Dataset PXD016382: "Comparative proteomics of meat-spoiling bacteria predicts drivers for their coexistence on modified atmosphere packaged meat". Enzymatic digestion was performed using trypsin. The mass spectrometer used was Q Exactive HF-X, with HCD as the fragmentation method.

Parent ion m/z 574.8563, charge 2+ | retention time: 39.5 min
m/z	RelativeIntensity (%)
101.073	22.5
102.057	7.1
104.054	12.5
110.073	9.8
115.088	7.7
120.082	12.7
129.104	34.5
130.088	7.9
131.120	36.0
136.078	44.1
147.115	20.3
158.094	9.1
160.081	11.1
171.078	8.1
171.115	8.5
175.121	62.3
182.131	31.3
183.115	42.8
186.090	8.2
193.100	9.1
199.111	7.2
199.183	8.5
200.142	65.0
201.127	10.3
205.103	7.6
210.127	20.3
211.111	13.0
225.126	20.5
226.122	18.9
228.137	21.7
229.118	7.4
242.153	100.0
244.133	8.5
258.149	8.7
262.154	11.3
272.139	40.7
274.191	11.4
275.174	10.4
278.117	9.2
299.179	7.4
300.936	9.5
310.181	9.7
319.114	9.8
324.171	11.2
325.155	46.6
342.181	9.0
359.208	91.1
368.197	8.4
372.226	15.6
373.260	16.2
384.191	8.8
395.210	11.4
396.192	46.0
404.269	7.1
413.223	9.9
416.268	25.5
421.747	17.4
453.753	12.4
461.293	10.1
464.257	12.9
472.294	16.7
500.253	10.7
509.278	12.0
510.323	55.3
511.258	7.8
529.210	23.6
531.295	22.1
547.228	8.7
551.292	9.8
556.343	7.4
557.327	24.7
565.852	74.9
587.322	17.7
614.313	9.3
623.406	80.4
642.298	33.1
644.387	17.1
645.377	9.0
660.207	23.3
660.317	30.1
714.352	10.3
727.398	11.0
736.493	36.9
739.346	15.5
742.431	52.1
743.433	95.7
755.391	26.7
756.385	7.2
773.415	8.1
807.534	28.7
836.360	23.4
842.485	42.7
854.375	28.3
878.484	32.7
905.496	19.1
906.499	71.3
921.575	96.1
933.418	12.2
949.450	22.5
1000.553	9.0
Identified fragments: 175.12 -> y1 +R, 274.19 -> y2 +V, 373.26 -> y3 +V, 510.32 -> y4 +H, 623.41 -> y5 +I, 736.49 -> y6 +I, 807.53 -> y7 +A, 404.27 -> y7^2, 921.58 -> y8 +N, 461.29 -> y8^2, 228.14 -> b2 +QV, 342.18 -> b3 +N, 413.22 -> b4 +A, 158.09 -> y1-NH3, 210.13 -> b2-H2O, 211.11 -> b2-NH3, 324.17 -> b3-H2O, 325.16 -> b3-NH3, 395.21 -> b4-H2O, 396.19 -> b4-NH3, 509.28 -> b5-NH3, 101.07 -> a1, 200.14 -> a2, 565.85 -> parent-H2O^2, 110.07 -> H immonium
Hits:
#1 QVNAIIHVVR (0.99)
Modifications: none | Calculated mass: 1147.6826 Da | Mass error: +13.5 ppm | Matched intensity: 34% | Bond coverage: 8 of 9 | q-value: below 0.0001 | Stretches of unproven order: Q1-V2
Further peaks fit a co-eluting peptide: DKQQPQGTPTLDGLAR [z=3] - 244.13 -> b2, 416.27 -> y4, 500.25 -> b4, 531.30 -> y5, 842.49 -> y8, 1000.55 -> y10